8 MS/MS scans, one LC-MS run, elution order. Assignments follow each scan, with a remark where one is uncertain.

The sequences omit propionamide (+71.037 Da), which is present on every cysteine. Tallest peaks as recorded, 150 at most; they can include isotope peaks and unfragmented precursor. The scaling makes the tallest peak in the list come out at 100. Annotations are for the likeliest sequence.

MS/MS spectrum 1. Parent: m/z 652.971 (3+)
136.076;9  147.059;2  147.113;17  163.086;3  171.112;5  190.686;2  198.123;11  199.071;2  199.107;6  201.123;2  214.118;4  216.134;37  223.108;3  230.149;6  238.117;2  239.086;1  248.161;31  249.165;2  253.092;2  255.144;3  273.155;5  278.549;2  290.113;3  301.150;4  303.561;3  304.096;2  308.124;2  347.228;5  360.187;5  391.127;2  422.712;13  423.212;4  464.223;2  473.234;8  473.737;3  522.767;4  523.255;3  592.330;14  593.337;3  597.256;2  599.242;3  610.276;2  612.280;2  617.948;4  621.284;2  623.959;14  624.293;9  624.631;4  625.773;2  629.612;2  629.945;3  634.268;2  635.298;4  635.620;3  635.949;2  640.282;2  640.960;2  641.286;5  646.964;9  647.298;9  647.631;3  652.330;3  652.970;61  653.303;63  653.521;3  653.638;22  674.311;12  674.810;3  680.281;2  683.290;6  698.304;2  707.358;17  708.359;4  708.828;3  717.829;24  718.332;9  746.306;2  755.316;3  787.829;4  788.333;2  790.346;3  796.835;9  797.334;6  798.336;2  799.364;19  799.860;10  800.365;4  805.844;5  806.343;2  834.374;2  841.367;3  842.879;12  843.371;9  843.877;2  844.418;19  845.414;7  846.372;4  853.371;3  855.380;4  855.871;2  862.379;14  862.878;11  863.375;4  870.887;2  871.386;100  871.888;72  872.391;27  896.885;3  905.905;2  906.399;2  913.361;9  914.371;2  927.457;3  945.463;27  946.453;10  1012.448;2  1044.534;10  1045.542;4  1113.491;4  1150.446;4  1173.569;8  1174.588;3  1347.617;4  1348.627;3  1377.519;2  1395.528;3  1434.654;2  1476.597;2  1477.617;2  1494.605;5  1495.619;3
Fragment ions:
ion	m/z
y(1)	147.113
y(2)	248.161
y(3)	347.228
y(6)	592.330
y(7)	707.358
y(8)	844.418
y(8)++	422.712
y(9)	945.463
y(9)++	473.234
y(10)	1044.534
y(10)++	522.767
y(11)	1173.569
y(12)	1347.617
y(12)++	674.311
y(13)	1434.654
y(13)++	717.829
y(14)++	799.364
y(15)++	842.879
y(16)++	871.386
y(17)+++	623.959
b(2)	216.134
b(3)	273.155
b(4)	360.187
b(5)	523.255
b(6)	610.276
b(8)	913.361
b(9)	1012.448
b(10)	1113.491
b(11)++	625.773
b(12)++	683.290
b(14)++	755.316
b(15)++	805.844
b(16)++	855.380
b(17)++	905.905
y(2)-H2O	230.149
y(9)-H2O	927.457
y(9)-H2O++	464.223
y(13)-H2O++	708.828
y(14)-H2O++	790.346
y(15)-NH3++	834.374
y(16)-H2O++	862.379
b(2)-H2O	198.123
b(2)-NH3	199.107
b(3)-H2O	255.144
b(14)-H2O++	746.306
b(15)-H2O++	796.835
b(16)-H2O++	846.372
b(17)-H2O++	896.885
prec-H2O+++	646.964
prec+++	652.970
int(VT)	201.123
int(HD)	253.092
int(GSY-H2O)	290.113
int(CE)	304.096
int(GSY)	308.124
int(SCE)	391.127
immonium Y	136.076
y(2) iso1	249.165
y(8)++ iso1	423.212
y(9)++ iso1	473.737
y(6) iso1	593.337
y(17)+++ iso1	624.293
y(17)+++ iso2	624.631
prec-H2O+++ iso1	647.298
prec-H2O+++ iso2	647.631
prec+++ iso1	653.303
prec+++ iso2	653.638
y(12)++ iso1	674.810
y(7) iso1	708.359
y(13)++ iso1	718.332
b(15)-H2O++ iso1	797.334
y(14)++ iso1	799.860
y(14)++ iso2	800.365
b(15)++ iso1	806.343
y(8) iso1	845.414
y(16)-H2O++ iso1	862.878
y(16)-H2O++ iso2	863.375
y(16)++ iso1	871.888
y(16)++ iso2	872.391
b(8) iso1	914.371
y(10) iso1	1045.542
y(12) iso1	1348.627
Proposed peptide: SKGSYSCEVTHDGSTVTK
Probability: 75%
Lower-ranked matches: nothing close

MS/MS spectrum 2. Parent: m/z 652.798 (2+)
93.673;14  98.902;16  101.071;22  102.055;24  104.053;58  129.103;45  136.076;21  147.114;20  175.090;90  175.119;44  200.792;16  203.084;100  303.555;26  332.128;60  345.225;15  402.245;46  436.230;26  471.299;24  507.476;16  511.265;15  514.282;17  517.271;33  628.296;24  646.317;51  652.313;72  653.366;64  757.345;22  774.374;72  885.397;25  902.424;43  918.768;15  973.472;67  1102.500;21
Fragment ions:
ion	m/z
y(1)	175.119
y(3)	345.225
y(4)	402.245
y(5)	517.271
y(6)	646.317
y(7)	774.374
y(8)	902.424
y(9)	973.472
y(10)	1102.500
b(2)	203.084
b(3)	332.128
y(6)-H2O	628.296
y(7)-NH3	757.345
y(8)-NH3	885.397
a(2)	175.090
immonium Q	101.071
immonium E	102.055
immonium M	104.053
Proposed peptide: MAEAQQEN(deam)GGLR
Probability: 99%
Lower-ranked matches: nothing close
Mods: deamidation on N8
Formula: C51H85N17O21S
Residues whose order the peaks leave open: M1-A2, G10-L11

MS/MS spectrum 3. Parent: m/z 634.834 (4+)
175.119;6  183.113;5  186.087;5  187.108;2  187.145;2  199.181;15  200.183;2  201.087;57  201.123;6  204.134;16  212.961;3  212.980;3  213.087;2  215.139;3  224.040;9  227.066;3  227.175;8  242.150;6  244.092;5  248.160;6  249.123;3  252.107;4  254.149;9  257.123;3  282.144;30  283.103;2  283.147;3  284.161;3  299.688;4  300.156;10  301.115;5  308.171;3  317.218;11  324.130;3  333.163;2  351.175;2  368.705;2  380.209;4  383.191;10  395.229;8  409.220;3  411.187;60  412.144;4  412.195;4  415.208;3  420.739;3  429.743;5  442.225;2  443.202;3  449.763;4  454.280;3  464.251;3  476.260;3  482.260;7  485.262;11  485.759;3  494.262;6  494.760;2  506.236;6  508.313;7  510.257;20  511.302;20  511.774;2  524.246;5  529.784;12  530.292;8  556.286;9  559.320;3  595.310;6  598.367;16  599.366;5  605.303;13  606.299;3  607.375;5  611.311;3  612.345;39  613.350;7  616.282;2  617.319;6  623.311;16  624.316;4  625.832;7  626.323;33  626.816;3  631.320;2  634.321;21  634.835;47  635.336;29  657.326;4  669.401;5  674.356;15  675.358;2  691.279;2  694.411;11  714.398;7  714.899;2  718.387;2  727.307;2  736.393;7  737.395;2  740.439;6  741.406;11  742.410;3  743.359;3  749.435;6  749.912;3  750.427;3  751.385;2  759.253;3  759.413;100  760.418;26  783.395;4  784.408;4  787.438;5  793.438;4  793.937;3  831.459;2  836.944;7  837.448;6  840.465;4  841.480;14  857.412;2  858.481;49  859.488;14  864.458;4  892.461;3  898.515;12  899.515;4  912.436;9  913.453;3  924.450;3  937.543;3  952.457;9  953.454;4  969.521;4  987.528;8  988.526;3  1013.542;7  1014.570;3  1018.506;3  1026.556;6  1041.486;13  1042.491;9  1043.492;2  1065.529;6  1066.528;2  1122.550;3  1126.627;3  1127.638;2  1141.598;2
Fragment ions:
ion	m/z
y(5)	559.320
y(8)	898.515
y(8)++	449.763
y(9)	1013.542
y(10)	1126.627
y(13)++	714.398
y(14)++	749.912
y(15)++	793.438
y(16)++	836.944
b(3)	324.130
b(5)	524.246
b(6)	623.311
b(7)	736.393
b(7)++	368.705
b(8)	864.458
y(14)-NH3++	741.406
y(17)-NH3++	892.461
b(5)-H2O	506.236
b(6)-H2O	605.303
b(7)-H2O	718.387
prec++++	634.835
b(6) iso1	624.316
y(13)++ iso1	714.899
b(7) iso1	737.395
y(15)++ iso1	793.937
y(16)++ iso1	837.448
y(8) iso1	899.515
y(10) iso1	1127.638
Proposed peptide: GHEVTVLQSSASTLIDPNKPLAMK
Probability: 90%
Lower-ranked matches: nothing close
Mods: none
Formula: C110H186N30O36S
Residues whose order the peaks leave open: G1-E3, V4-T5, S12-L14, P17-K19, P20-K24

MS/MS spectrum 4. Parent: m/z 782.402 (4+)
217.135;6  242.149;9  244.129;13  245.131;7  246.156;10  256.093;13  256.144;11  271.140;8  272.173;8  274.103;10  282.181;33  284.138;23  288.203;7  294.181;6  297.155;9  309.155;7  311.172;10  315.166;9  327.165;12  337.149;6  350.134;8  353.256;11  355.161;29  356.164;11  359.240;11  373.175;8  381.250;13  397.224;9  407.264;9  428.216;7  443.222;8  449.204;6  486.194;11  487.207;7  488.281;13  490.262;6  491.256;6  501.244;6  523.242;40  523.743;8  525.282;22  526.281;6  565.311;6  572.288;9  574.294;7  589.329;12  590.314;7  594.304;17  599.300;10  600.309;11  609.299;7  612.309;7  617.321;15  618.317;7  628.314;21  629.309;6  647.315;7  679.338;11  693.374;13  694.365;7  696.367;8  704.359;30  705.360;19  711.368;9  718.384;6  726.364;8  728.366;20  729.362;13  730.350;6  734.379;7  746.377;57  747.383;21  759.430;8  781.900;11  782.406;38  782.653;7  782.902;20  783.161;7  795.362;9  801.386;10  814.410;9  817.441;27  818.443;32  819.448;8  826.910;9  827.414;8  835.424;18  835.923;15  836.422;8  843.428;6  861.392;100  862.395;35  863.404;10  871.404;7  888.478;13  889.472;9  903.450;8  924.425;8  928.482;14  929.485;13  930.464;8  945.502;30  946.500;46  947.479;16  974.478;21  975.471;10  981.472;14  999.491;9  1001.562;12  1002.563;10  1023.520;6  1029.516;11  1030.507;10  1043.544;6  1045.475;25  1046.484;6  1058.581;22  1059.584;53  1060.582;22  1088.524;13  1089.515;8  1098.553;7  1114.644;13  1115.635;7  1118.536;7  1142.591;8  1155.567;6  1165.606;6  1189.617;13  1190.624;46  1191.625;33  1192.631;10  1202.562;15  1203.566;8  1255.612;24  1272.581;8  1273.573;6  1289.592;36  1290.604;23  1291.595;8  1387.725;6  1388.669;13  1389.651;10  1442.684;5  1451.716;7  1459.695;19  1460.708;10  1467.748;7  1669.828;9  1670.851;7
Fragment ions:
ion	m/z
y(2)	246.156
y(3)	359.240
y(4)	488.281
y(5)	617.321
y(7)	861.392
y(8)	974.478
y(9)	1088.524
y(10)	1202.562
y(11)	1289.592
y(12)	1388.669
y(13)	1459.695
y(13)++	730.350
y(15)	1669.828
y(15)++	835.424
y(17)++	928.482
y(21)++	1190.624
b(3)	244.129
b(4)	315.166
b(5)	443.222
b(7)	647.315
b(8)	746.377
b(9)	843.428
b(10)	1029.516
b(11)	1142.591
y(5)-NH3	600.309
y(11)-NH3	1272.581
y(13)-NH3	1442.684
y(15)-NH3++	826.910
b(4)-H2O	297.155
b(6)-H2O	572.288
b(7)-H2O	629.309
b(8)-H2O	728.366
a(8)	718.384
int(AAQ)	271.140
int(PIA)	282.181
int(VPIA)	381.250
int(PWL)	397.224
int(IDEE)	487.207
int(PWLQ)	525.282
int(PWLQS)	612.309
int(PWLQ) iso1	526.281
b(8) iso1	747.383
y(15)-NH3++ iso1	827.414
y(15)++ iso1	835.923
y(15)++ iso2	836.422
y(7) iso1	862.395
y(7) iso2	863.404
y(10) iso1	1203.566
y(11) iso1	1290.604
y(13) iso1	1460.708
Proposed peptide: TAAAQFGVPWLQSVPIAVSNNIDEEELAR via the M+1 peak
Probability: 98%
Lower-ranked matches: nothing close
Mods: none
Formula: C139H217N37O45
Residues whose order the peaks leave open: T1-A3, F6-G7, S13-V14, P15-I16, D23-E24, A28-R29

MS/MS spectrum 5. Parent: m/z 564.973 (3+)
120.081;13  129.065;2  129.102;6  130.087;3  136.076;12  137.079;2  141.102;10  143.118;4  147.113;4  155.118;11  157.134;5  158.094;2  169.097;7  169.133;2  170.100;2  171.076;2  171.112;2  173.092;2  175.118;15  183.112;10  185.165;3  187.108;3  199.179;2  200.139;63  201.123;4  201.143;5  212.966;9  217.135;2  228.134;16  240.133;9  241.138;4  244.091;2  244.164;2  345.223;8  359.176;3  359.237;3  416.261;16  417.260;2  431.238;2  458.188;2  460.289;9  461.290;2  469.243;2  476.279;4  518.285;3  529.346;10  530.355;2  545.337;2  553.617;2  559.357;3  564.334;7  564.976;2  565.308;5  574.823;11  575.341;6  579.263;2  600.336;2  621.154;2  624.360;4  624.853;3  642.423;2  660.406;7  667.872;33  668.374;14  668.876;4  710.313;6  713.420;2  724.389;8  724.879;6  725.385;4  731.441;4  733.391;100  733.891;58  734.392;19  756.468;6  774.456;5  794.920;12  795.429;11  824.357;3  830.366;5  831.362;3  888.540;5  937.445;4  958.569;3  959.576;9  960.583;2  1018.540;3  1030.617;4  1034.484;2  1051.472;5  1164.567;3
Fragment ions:
ion	m/z
y(1)	175.118
y(3)	345.223
y(4)	416.261
y(5)	529.346
y(6)	642.423
y(7)	756.468
y(10)++	518.285
y(11)++	574.823
y(12)++	624.360
y(13)++	667.872
y(14)++	733.391
b(2)	228.134
b(3)	359.176
b(9)	937.445
b(10)	1051.472
b(11)	1164.567
y(1)-NH3	158.094
y(10)-NH3	1018.540
y(14)-H2O++	724.389
y(14)-NH3++	724.879
a(2)	200.139
prec+++	564.976
int(AG)	129.065
int(GL-CO)	143.118
int(SV-H2O)	169.097
int(GL)	171.112
int(SV)	187.108
int(SV-H2O) iso1	170.100
a(2) iso1	201.143
y(13)++ iso1	668.374
y(13)++ iso2	668.876
y(14)-NH3++ iso1	725.385
y(14)++ iso1	733.891
y(14)++ iso2	734.392
Proposed peptide: NIMSVLAADNLLAGLR plus a sodium ion in place of a proton (+21.982 Da), site not determined
Probability: 90%
Lower-ranked matches: nothing close

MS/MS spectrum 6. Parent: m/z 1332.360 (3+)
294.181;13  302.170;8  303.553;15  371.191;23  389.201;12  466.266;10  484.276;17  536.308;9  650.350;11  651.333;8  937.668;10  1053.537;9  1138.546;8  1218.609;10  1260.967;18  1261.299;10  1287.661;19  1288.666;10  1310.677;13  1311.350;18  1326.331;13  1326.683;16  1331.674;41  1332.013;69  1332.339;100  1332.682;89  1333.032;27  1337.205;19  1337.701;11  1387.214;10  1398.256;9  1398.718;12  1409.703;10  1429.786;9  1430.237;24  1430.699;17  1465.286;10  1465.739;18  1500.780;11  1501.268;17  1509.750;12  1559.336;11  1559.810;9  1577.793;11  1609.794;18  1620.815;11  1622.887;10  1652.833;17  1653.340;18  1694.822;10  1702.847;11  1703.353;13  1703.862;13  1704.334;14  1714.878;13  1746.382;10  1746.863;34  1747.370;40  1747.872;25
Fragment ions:
ion	m/z
y(2)	294.181
y(4)	536.308
y(5)	650.350
y(8)	1053.537
y(12)	1509.750
y(22)++	1287.661
y(23)++	1337.205
y(25)++	1430.237
y(26)++	1465.739
y(30)++	1652.833
y(32)++	1746.863
b(3)	302.170
b(4)	389.201
y(31)-NH3++	1694.822
y(32)-CH4SO++	1714.878
b(4)-H2O	371.191
b(5)-H2O	484.276
prec-CH4SO+++	1310.677
prec-NH3+++	1326.331
prec+++	1332.013
prec+++ iso1	1332.339
prec+++ iso2	1332.682
y(23)++ iso1	1337.701
y(30)++ iso1	1653.340
y(32)++ iso1	1747.370
y(32)++ iso2	1747.872
Proposed peptide: TLSSISTSTDAASVVHSTDLVVEAIVEN(deam)LQM(ox)KNELFK via the M+1 peak
Probability: 55%
Lower-ranked matches: TLSSISTSTDAASVVHSTDLVVEAIVENLQM(ox)KNELFK via the M+2 peak, 15%; TLSSISTSTDAASVVHSTDLVVEAIVENLQM(ox)KN(deam)ELFK via the M+1 peak, 15%

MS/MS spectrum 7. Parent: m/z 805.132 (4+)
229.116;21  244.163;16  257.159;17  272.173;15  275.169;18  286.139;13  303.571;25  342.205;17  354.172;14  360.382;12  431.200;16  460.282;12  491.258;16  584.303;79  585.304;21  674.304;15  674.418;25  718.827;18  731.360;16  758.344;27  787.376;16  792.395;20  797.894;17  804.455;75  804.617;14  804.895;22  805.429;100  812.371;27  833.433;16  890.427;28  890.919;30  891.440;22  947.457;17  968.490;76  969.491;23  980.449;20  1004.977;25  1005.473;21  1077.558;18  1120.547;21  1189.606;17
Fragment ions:
ion	m/z
y(2)	275.169
y(5)	584.303
y(6)	758.344
y(8)	968.490
y(15)++	890.427
b(9)	980.449
y(2)-H2O	257.159
int(EGV)	286.139
y(5) iso1	585.304
y(8) iso1	969.491
Proposed peptide: ALIDMYSEGVEDLGEMIMHLPLCPPDQK via the M+2 peak
Probability: 60%
Lower-ranked matches: nothing close

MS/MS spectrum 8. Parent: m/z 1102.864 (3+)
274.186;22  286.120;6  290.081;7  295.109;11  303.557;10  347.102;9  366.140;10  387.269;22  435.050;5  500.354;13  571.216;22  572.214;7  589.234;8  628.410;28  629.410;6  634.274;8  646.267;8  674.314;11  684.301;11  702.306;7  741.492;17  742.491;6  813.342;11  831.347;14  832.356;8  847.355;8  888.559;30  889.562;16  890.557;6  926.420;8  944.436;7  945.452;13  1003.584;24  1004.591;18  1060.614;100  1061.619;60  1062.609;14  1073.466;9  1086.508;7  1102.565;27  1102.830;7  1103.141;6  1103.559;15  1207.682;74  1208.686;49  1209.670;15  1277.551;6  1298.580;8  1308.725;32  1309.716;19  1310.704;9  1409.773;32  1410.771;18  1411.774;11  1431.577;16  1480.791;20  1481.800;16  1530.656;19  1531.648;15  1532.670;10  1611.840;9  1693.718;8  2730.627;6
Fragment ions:
ion	m/z
y(2)	274.186
y(3)	387.269
y(4)	500.354
y(5)	628.410
y(6)	741.492
y(7)	888.559
y(8)	1003.584
y(9)	1060.614
y(10)	1207.682
y(11)	1308.725
y(12)	1409.773
y(13)	1480.791
y(14)	1611.840
b(5)	589.234
b(6)	702.306
b(7)	831.347
b(8)	944.436
b(9)	1073.466
b(12)	1431.577
b(13)	1530.656
b(14)	1693.718
b(5)-H2O	571.216
b(6)-H2O	684.301
b(7)-H2O	813.342
b(8)-H2O	926.420
a(6)	674.314
int(CD)	290.081
int(YM)	295.109
int(CDG)	347.102
b(5)-H2O iso1	572.214
y(5) iso1	629.410
y(6) iso1	742.491
b(7) iso1	832.356
y(7) iso1	889.562
y(8) iso1	1004.591
y(9) iso1	1061.619
y(10) iso1	1208.686
y(12) iso1	1410.771
y(12) iso2	1411.774
y(13) iso1	1481.800
b(13) iso1	1531.648
Proposed peptide: ELCDGLELENEDVYMATTFGDFIQLLVR via the M+2 peak
Probability: 99%
Lower-ranked matches: nothing close
Mods: only the fixed ones
Formula: C146H226N34O49S2
Residues whose order the peaks leave open: E1-G5, N10-D12, V27-R28

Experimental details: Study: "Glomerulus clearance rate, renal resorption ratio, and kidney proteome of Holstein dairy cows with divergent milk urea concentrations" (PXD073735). Sample origin: Bos taurus. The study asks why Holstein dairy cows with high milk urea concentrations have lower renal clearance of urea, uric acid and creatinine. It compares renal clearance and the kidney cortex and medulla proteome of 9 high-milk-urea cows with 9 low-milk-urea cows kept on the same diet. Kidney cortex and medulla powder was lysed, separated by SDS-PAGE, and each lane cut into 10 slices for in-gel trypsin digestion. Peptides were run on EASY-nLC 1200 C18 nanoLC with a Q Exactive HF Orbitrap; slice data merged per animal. Digestion enzyme: trypsin. Spectra from Q Exactive HF.